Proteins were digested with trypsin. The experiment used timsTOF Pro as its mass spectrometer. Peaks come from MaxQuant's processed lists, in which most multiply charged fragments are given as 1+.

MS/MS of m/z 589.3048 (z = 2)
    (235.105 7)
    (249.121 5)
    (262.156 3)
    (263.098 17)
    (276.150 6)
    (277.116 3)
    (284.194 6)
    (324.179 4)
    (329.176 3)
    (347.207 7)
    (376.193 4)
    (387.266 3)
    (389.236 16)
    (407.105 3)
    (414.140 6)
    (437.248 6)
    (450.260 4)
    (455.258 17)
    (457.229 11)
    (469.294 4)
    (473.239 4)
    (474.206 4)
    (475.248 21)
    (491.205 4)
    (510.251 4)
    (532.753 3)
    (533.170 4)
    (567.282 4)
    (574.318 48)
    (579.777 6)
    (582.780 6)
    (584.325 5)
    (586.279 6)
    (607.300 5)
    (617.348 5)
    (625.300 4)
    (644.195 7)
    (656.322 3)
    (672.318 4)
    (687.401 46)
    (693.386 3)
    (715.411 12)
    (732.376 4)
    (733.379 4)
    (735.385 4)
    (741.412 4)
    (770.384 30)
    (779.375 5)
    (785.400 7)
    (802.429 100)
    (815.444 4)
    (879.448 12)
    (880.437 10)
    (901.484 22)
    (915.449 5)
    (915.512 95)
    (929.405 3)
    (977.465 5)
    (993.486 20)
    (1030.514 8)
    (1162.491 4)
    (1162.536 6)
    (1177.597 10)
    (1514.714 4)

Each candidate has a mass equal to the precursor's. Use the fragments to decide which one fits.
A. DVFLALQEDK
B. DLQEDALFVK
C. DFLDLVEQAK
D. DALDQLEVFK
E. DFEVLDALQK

Candidate C. Tally of matched b and y ions: 1 for A, 1 for B, 8 for C, 1 for D and 5 for E.

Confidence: 99%
Assignments:
* 235.105 = a2
* 263.098 = b2
* 329.176 = y3-NH3
* 376.193 = b3
* 457.229 = int(DLVE)
* 475.248 = y4
* 491.205 = b4
* 574.318 = y5
* 586.279 = b5-H2O
* 687.401 = y6
* 785.400 = y7-NH3
* 802.429 = y7
* 915.512 = y8